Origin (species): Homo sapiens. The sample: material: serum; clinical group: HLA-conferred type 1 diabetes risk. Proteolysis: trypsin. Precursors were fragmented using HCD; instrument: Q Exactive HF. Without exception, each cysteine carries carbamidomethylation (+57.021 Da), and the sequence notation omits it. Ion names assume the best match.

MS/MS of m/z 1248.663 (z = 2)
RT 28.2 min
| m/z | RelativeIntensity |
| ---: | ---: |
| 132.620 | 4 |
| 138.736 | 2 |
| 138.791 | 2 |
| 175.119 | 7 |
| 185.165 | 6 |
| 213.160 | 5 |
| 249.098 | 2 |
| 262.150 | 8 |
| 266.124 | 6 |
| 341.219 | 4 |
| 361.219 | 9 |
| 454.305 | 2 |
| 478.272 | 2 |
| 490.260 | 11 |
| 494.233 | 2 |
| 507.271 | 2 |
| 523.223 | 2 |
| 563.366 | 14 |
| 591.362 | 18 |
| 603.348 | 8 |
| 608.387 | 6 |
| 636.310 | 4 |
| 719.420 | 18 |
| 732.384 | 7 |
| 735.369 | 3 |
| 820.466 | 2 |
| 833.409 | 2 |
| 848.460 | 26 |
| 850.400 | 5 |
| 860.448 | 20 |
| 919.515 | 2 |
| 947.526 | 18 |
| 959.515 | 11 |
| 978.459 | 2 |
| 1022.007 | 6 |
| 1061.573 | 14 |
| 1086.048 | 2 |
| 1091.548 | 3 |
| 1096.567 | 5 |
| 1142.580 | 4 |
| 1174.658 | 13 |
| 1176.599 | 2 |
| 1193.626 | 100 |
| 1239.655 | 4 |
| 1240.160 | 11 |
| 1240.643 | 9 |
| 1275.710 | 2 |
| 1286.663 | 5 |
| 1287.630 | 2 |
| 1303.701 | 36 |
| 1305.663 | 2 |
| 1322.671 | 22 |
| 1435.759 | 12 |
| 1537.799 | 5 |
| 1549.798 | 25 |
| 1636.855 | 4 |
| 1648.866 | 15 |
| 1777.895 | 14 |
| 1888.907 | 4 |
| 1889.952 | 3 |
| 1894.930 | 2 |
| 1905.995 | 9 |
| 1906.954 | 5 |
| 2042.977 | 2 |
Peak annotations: 175.119 = y1+, 185.165 = a2+, 213.160 = b2+, 262.150 = y2+, 266.124 = HQ internal, 361.219 = y3+, 454.305 = b5+, 490.260 = y4+, 494.233 = HQEV internal, 563.366 = a6+, 591.362 = b6+, 603.348 = y5+, 719.420 = b7+, 732.384 = y6+, 820.466 = a8+, 848.460 = b8+, 860.448 = y7+, 947.526 = b9+, 959.515 = y8+, 1022.007 = y17++, 1061.573 = b10+, 1086.048 = y19++, 1096.567 = y9+, 1142.580 = y20++, 1174.658 = b11+, 1176.599 = y10-NH3+, 1193.626 = y10+, 1239.655 = precursor-H2O++, 1240.160 = precursor-NH3++, 1275.710 = a12+, 1286.663 = b12-NH3+, 1303.701 = b12+, 1305.663 = y11-NH3+, 1322.671 = y11+, 1435.759 = y12+, 1537.799 = b14+, 1549.798 = y13+, 1648.866 = y14+, 1777.895 = y15+
Best candidate: VILGAHQEVNLEPHVQEIEVSR 99%
Modifications: none
Formula: C109H178N32O35
Share of listed intensity explained: 85%
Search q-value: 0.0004
Protein match: Plasminogen (PLG, P00747)